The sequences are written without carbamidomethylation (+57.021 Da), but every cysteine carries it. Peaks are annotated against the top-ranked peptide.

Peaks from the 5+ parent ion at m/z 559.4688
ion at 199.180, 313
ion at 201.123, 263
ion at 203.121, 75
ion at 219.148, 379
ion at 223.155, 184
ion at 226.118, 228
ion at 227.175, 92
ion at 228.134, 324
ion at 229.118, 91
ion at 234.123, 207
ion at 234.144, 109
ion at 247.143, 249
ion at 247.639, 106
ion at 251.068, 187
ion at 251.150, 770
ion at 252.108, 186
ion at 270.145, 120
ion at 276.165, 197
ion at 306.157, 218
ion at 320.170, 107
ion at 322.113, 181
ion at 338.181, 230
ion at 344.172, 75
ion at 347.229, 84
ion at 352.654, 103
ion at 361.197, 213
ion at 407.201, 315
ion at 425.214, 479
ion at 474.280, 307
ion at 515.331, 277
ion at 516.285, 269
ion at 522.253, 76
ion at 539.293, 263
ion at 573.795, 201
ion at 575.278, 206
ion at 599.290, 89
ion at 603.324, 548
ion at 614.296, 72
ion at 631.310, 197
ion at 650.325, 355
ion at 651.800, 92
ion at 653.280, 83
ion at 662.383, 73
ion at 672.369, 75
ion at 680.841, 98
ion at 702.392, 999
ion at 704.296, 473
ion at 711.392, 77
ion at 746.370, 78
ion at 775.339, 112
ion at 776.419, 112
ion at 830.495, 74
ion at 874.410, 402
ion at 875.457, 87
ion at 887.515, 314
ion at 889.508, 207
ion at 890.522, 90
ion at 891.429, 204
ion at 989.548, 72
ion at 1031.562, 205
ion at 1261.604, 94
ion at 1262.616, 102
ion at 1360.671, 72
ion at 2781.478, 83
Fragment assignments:
m/z 361.197: y2
m/z 474.280: y3
m/z 603.324: y4
m/z 702.392: y5
m/z 830.495: y6
m/z 887.515: y7
m/z 1031.562: y9
m/z 516.285: y9^2
m/z 573.795: y10^2
m/z 1261.604: y11
m/z 631.310: y11^2
m/z 1360.671: y12
m/z 680.841: y12^2
m/z 746.370: y13^2
m/z 251.150: b2
m/z 338.181: b3
m/z 425.214: b4
m/z 650.325: b6
m/z 651.800: b12^2
m/z 344.172: y2-NH3
m/z 320.170: b3-H2O
m/z 407.201: b4-H2O
m/z 223.155: a2
m/z 201.123: int(VE-CO)
m/z 226.118: int(PQ)
m/z 229.118: int(VE)
m/z 252.108: int(HN)
m/z 1262.616: y11 M+1
Match: LHSSPQMAAQHNMVDDGSGKVEIWR
Confidence: 99%
PTMs: none | Chemical formula: C118H185N37O38S2 | Calculated mass: 2792.3123 Da | Mass error: -1.7 ppm | Matched intensity: 54% | Backbone bonds with an ion: 15 of 24 | Protein match: Scinderin (SCIN, Q9Y6U3) | Protein positions: 378-402 | Organism: Homo sapiens | Measured neutral mass: 2792.308 Da | Order not fixed by the main ion series: L1-H2, P5-Q6, M7-N12, G17-S18, W24-R25

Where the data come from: Sampled organism(s): Homo sapiens. Sample conditions: material: colon mucosa biopsy; clinical group: rheumatoid arthritis, gastrointestinal healthy; method: label-free LC-MS/MS, Q Exactive Plus, positive DDA. The digestion used trypsin. Note that fragmentation was by HCD.